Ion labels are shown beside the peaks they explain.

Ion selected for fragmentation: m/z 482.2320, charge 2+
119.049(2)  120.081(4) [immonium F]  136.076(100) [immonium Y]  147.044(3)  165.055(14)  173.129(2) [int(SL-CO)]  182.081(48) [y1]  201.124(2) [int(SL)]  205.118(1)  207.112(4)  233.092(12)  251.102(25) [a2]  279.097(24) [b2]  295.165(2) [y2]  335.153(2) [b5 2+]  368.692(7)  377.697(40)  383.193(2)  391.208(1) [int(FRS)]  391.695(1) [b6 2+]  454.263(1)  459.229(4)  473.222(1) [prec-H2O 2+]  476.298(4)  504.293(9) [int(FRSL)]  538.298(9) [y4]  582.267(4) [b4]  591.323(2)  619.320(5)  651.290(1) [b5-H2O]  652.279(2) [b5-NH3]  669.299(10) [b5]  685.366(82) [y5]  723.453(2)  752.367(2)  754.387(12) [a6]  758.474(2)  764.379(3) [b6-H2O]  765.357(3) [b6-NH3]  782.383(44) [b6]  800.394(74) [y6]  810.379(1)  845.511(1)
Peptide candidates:
* YDFRSLY: confident
Modified residues: none | Calculated mass: 962.4498 Da | Share of listed intensity explained: 81% | Precursor neutral mass: 962.449 Da | Residues whose order the peaks leave open: none

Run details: The sample: run type: standard. Fragmentation technique: HCD. Sample: chemically synthesised peptides.